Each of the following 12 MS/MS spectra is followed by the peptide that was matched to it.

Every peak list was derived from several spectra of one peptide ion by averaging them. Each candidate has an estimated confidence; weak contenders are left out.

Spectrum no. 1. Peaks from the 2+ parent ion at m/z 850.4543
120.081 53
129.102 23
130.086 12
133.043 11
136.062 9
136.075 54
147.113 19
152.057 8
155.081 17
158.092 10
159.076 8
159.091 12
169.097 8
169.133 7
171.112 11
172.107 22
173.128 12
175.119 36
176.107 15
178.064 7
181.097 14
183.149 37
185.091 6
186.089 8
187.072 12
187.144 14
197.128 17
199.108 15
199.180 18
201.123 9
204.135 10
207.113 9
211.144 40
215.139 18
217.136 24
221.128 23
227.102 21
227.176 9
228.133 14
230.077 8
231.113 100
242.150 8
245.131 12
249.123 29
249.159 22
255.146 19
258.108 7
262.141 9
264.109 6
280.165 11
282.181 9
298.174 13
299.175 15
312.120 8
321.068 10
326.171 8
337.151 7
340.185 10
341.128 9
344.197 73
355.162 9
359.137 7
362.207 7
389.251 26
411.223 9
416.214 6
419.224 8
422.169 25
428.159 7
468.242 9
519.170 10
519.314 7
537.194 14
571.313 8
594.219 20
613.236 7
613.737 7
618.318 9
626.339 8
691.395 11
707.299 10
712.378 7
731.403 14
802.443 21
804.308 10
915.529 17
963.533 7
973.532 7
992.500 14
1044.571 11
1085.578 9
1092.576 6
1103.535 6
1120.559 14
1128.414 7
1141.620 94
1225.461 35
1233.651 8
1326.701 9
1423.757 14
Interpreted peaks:
  136.075 imm(Y)
  158.092 y1-NH3
  175.119 y1
  249.159 a2
  299.175 int ALN
  337.151 int QPE-H2O
  340.185 int PEL
  355.162 int QPE
  389.251 y3
  411.223 int PELA
  468.242 int QPEL
  571.313 y10++
  618.318 y5
  626.339 y11-H2O++
  712.378 y13++
  731.403 y6
  802.443 y7
  915.529 y8
  1044.571 y9
  1141.620 y10
  1326.701 y12
  1423.757 y13
Proposed sequence: YIPGQPELALNDLTR
Reliability: almost certain, 99%
Order not shown by the fragments: Y1-I2, G4-Q5, N11-D12, L13-T14

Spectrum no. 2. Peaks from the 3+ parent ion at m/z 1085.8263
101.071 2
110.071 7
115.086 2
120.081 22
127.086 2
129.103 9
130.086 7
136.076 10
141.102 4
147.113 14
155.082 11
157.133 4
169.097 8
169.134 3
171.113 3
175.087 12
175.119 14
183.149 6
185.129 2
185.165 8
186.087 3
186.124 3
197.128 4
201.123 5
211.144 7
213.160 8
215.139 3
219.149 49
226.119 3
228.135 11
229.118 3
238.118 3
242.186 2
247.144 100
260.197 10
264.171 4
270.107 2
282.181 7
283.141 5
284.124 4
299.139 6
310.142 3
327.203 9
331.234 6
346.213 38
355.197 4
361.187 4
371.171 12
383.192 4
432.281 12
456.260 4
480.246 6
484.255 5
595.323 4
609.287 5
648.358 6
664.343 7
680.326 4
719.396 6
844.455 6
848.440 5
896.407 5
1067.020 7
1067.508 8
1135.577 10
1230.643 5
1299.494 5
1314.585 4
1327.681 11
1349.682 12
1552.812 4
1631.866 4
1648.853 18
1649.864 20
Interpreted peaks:
  120.081 imm(F)
  127.086 int PG-CO
  129.103 y1-H2O
  130.086 y1-NH3
  136.076 imm(Y)
  147.113 y1
  155.082 int PG
  157.133 int AL-CO
  171.113 int AV
  185.129 int AL
  185.165 int VI-CO
  186.087 int NA
  201.123 int VE-CO
  213.160 int VI
  219.149 a2
  228.135 int IN
  229.118 int VE
  242.186 y2-H2O
  247.144 b2
  260.197 y2
  283.141 int PNA
  284.124 int PDA
  310.142 int PPD
  327.203 int VIN
  331.234 y3
  383.192 int PDAV
  432.281 y4
  456.260 b4-H2O
  480.246 int PPDAV
  609.287 int PPDAVE
  648.358 y6
  664.343 y13++
  719.396 y7
  848.440 y8
  1314.585 y24++
  1327.681 y13
Proposed sequence: FVINPGTPNAEC(cam)GVSYC(cys)PPDAVEATDTALK
Reliability: highly likely, 90%
Order not shown by the fragments: F1-V2, I3-G6, T7-C17, P18-V22, T25-D26

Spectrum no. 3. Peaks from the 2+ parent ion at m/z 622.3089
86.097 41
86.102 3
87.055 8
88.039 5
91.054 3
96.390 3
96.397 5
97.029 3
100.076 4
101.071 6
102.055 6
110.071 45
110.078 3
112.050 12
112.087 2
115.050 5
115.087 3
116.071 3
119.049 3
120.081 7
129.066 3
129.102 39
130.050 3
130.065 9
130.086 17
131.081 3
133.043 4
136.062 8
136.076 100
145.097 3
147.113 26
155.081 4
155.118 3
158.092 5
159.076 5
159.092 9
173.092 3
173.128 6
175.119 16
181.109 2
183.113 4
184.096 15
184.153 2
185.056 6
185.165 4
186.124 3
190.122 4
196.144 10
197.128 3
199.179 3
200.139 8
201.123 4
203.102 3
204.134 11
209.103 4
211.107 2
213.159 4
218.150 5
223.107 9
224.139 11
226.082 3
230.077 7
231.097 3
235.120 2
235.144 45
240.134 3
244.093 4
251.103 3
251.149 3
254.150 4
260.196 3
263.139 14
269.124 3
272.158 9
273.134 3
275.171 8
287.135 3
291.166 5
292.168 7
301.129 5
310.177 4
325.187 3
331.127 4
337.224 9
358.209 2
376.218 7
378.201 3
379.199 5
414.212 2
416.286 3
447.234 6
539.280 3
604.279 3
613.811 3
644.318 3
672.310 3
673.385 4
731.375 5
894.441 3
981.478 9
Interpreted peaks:
  86.097 imm(L/I)
  87.055 imm(N)
  110.071 imm(H)
  129.102 y1-H2O
  130.086 y1-NH3
  136.076 imm(Y)
  147.113 y1
  223.107 int SY-CO
  235.144 a2
  251.103 int SY
  251.149 int LH
  263.139 b2
  273.134 int HY-CO
  292.168 y2-H2O
  301.129 int HY
  310.177 y2
  414.212 int LHY
  447.234 y3
  731.375 y6
  894.441 y7
  981.478 y8
Proposed sequence: YVSYGNLHYK
Reliability: almost certain, 99%
Order not shown by the fragments: Y1-V2, G5-L7

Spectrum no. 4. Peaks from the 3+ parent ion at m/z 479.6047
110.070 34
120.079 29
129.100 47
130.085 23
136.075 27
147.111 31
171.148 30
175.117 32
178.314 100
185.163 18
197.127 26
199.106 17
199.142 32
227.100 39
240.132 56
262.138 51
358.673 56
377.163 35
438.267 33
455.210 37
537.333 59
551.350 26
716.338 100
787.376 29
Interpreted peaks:
  129.100 y1-H2O
  130.085 y1-NH3
  147.111 y1
  171.148 a2
  197.127 int VP
  199.106 int PE-CO
  199.142 b2
  227.100 int PE
  240.132 int PAA
  262.138 y2
  358.673 y6++
  377.163 y3
  455.210 int PEIN(deam)
  537.333 b6
  716.338 y6
  787.376 y7
Proposed sequence: VVVPAAIAPEIN(deam)DK
Reliability: almost certain, 99%
Order not shown by the fragments: V3-A6, P9-I11

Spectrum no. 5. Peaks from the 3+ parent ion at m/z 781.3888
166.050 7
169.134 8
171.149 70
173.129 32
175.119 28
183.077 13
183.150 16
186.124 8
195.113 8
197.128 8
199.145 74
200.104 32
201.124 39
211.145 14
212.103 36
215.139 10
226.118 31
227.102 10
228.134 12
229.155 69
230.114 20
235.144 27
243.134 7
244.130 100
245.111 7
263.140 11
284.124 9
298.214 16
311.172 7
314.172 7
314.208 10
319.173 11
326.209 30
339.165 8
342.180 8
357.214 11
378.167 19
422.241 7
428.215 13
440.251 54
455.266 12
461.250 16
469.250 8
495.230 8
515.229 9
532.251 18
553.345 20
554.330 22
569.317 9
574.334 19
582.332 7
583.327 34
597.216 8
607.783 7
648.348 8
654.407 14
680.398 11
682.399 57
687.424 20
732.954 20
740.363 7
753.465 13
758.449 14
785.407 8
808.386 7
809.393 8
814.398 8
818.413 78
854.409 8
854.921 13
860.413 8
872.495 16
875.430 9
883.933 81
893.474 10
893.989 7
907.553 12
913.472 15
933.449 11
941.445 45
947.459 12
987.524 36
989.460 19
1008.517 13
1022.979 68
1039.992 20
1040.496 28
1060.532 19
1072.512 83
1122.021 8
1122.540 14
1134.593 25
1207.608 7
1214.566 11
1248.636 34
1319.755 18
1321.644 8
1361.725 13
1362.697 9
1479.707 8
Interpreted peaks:
  171.149 a2
  175.119 y1
  199.145 b2
  298.214 b3
  314.172 y5-H2O++
  342.180 int IPM
  378.167 int VYD
  461.250 y7++
  515.229 y4-NH3
  532.251 y4
  818.413 y14++
  883.933 y15++
  941.445 y16++
  1008.517 y8
  1022.979 y17++
  1072.512 y18++
  1362.697 y11-H2O
Proposed sequence: VVVYDMPGTTRDSIYIPMER
Reliability: almost certain, 99%
Order not shown by the fragments: P7-D12, I14-I16, P17-E19

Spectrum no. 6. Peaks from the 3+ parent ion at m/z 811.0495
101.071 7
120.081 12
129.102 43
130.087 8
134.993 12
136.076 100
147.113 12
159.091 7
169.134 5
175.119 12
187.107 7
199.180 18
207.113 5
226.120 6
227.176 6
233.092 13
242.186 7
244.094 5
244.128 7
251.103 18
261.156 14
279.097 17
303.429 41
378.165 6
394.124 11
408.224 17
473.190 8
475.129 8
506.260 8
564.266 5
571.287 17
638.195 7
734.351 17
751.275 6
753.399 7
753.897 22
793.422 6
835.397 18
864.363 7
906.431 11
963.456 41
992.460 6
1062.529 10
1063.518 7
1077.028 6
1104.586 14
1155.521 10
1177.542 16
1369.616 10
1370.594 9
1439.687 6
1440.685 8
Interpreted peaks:
  120.081 imm(F)
  129.102 y1-H2O
  130.087 y1-NH3
  136.076 imm(Y)
  147.113 y1
  199.180 int IL-CO
  227.176 int IL
  242.186 int LK
  244.128 y2-NH3
  251.103 a2
  261.156 y2
  279.097 b2
  378.165 int YVD
  394.124 b3
  408.224 y3
  473.190 int DEDI
  475.129 int DDED
  506.260 int KYVD
  571.287 y4
  638.195 b5
  734.351 y5
  751.275 b6
  835.397 y6
  864.363 b7
  906.431 y7
  963.456 y8
  992.460 b8
  1062.529 y9
  1063.518 y9 iso1
  1077.028 y18++
  1155.521 b9
  1177.542 y10
  1369.616 b11
  1439.687 y12
  1440.685 y12 iso1
Proposed sequence: YDDEDILKYVDVGATYYFNK
Reliability: almost certain, 99%
Order not shown by the fragments: Y1-D2, E4-D5

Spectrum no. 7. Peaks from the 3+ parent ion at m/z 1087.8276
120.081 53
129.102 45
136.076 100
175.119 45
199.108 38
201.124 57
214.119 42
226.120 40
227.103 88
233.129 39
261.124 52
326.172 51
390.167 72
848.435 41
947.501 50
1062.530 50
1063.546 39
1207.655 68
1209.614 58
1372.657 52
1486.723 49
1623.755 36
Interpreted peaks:
  120.081 imm(F)
  136.076 imm(Y)
  175.119 y1
  199.108 int TP
  201.124 int SI
  227.103 int PE
  233.129 a2
  261.124 b2
  326.172 int PEV
  390.167 b3
  848.435 y8
  947.501 y9
  1062.530 y10
  1063.546 y10 iso1
  1209.614 y11
  1372.657 y12
  1486.723 y13
  1623.755 y14
Proposed sequence: YPEVN(deam)ASIDGDDVVYHNYFDVSMAVSTPR
Reliability: highly likely, 85%
Order not shown by the fragments: Y1-P2, V4-Y15, S22-P28

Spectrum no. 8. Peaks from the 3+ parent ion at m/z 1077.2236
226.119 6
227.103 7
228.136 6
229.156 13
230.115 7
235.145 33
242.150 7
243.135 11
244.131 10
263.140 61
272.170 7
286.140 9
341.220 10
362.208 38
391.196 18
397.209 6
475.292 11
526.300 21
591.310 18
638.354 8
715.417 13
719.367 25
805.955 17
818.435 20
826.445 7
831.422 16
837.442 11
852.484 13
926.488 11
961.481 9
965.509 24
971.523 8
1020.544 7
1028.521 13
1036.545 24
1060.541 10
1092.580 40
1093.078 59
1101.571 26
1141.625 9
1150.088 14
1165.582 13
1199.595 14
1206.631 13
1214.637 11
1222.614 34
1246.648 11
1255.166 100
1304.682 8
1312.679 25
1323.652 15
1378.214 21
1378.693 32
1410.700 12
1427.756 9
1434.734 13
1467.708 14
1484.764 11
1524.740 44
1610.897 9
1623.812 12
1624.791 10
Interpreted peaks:
  226.119 int SVG-H2O
  228.136 int NI
  235.145 a2
  244.131 int SVG
  263.140 b2
  286.140 int LDG
  362.208 b3
  475.292 b4
  805.955 y14++
  1020.544 y18++
  1028.521 b9-H2O
  1092.580 y20++
  1093.078 y20++ iso1
  1150.088 y21++
  1206.631 y22++
  1246.648 y23-NH3++
  1255.166 y23++
  1312.679 y24++
  1378.214 y25++
  1378.693 y25++ iso1
  1434.734 y26++
  1610.897 y14
Proposed sequence: YVVLMDPLDGSSNIDVNVSVGTIFSIYRR
Reliability: highly likely, 90%
Order not shown by the fragments: Y1-V2, G10-S11, S12-D15, V16-R29

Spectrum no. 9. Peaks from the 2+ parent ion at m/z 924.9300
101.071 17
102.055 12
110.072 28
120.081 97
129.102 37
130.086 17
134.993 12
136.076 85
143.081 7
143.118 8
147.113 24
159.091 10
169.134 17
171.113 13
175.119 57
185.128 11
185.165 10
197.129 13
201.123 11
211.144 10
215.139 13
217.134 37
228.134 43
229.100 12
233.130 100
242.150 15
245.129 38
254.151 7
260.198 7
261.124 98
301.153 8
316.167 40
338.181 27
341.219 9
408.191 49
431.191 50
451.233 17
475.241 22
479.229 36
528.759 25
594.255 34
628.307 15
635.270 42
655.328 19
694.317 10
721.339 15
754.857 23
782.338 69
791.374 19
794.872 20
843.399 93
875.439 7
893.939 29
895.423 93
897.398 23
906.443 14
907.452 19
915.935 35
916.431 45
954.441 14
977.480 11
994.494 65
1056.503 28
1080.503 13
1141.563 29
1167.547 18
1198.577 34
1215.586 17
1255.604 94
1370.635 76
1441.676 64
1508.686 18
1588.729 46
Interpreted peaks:
  110.072 imm(H)
  120.081 imm(F)
  136.076 imm(Y)
  175.119 y1
  217.134 int PF-CO
  233.130 a2
  245.129 int PF
  261.124 b2
  316.167 int PFA
  338.181 y2
  408.191 b3
  431.191 int PFAD
  451.233 a4
  475.241 y3
  479.229 b4
  594.255 b5
  628.307 y10++
  635.270 y4
  721.339 y12++
  782.338 y5
  794.872 y13++
  843.399 y14++
  895.423 y6
  915.935 parent-H2O++
  916.431 parent-H2O++ iso1
  954.441 b9
  994.494 y7
  1141.563 y8
  1198.577 y9
  1255.604 y10
  1370.635 y11
  1441.676 y12
  1588.729 y13
Proposed sequence: YPFADGGFVLFC(cam)HYR
Reliability: almost certain, 99%
Order not shown by the fragments: none

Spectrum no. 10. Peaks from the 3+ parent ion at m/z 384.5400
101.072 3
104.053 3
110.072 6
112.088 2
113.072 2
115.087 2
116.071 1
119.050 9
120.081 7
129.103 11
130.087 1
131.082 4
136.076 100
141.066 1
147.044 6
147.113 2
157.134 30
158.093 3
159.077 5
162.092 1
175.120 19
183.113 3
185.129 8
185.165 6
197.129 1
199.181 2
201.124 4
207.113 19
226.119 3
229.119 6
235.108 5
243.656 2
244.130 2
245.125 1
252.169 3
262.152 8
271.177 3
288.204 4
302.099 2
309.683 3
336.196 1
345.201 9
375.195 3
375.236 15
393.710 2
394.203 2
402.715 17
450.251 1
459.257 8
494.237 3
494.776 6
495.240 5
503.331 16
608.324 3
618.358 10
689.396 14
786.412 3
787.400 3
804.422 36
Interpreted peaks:
  112.088 imm(R-NH3)
  136.076 imm(Y)
  157.134 int AI-CO
  158.093 y1-NH3
  175.120 y1
  183.113 int IS-H2O
  185.129 int AI
  201.124 int IS
  207.113 a2
  229.119 int ID
  235.108 b2
  243.656 y4-NH3++
  244.130 int DK
  245.125 y2-NH3
  252.169 y4++
  262.152 y2
  302.099 int DAD
  309.683 y5++
  336.196 y6-H2O++
  345.201 y6++
  375.236 y3
  393.710 y7-H2O++
  394.203 y7-NH3++
  402.715 y7++
  450.251 y8-H2O++
  459.257 y8++
  494.776 y9++
  503.331 y4
  618.358 y5
  689.396 y6
  786.412 y7-H2O
  787.400 y7-NH3
  804.422 y7
Proposed sequence: YAIDADKISR
Reliability: almost certain, 99%
Order not shown by the fragments: none

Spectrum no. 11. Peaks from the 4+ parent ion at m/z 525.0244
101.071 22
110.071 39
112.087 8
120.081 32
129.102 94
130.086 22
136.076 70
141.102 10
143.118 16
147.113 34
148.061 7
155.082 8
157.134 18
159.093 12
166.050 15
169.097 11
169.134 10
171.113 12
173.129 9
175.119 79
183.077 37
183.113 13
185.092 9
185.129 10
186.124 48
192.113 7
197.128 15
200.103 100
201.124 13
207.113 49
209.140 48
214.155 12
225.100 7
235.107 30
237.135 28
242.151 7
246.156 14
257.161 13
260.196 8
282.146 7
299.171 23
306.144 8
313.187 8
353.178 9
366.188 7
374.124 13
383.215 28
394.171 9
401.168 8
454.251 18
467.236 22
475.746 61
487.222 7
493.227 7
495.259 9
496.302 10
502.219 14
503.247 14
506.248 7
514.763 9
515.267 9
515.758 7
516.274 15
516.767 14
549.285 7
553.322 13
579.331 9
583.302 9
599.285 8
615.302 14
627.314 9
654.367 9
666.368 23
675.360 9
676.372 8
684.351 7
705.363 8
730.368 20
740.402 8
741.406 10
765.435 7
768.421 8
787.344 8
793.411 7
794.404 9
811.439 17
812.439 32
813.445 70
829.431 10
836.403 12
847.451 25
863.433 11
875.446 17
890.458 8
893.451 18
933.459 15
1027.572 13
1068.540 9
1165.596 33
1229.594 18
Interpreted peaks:
  101.071 imm(Q)
  110.071 imm(H)
  112.087 imm(R-NH3)
  175.119 y1
  183.077 b2-NH3
  192.113 y3++
  200.103 b2
  242.151 int IAG
  246.156 y2
  257.161 int AGK
  282.146 b3-NH3
  299.171 b3
  313.187 int KPS
  353.178 b4-NH3
  366.188 y3-NH3
  383.215 y3
  401.168 int PSSE
  496.302 y4
  579.331 y5-CH4SO
  583.302 y11-CH4SO++
  615.302 y11++
  666.368 y6-CH4SO
  675.360 b14-H2O++
  730.368 y6
  740.402 b8
  765.435 y7-CH4SO
  829.431 y7
  1068.540 y10-CH4SO
  1165.596 y11-CH4SO
  1229.594 y11
Proposed sequence: AQVAQ(deam)IAGKPSSEVSM(ox)IHAR
Reliability: almost certain, 99%
Order not shown by the fragments: A1-Q2, A4-G8, P10-E13, S15-M16

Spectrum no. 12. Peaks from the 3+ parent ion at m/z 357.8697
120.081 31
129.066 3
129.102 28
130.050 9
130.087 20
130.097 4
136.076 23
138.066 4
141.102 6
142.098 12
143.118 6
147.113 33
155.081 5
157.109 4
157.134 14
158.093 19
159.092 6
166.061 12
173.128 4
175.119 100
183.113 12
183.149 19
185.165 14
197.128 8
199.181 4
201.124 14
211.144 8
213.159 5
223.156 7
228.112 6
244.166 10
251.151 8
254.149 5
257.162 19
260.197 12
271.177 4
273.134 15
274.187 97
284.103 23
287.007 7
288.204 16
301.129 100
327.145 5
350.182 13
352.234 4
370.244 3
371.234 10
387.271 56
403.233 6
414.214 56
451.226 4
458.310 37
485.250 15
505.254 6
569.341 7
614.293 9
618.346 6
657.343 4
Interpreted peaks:
  136.076 imm(Y)
  157.109 y1-H2O
  158.093 y1-NH3
  175.119 y1
  185.165 int LV-CO
  213.159 int LV
  223.156 int HI-CO
  251.151 int HI
  257.162 y2-NH3
  273.134 a2
  274.187 y2
  301.129 b2
  370.244 y3-NH3
  387.271 y3
  414.214 b3
  451.226 int HIAE
  458.310 y4
  485.250 b4
  569.341 y5-H2O
  614.293 b5
Proposed sequence: YHIAEALVR
Reliability: almost certain, 99%
Order not shown by the fragments: Y1-H2

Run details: Sample organism: Escherichia coli. Spectra were acquired by HCD fragmentation.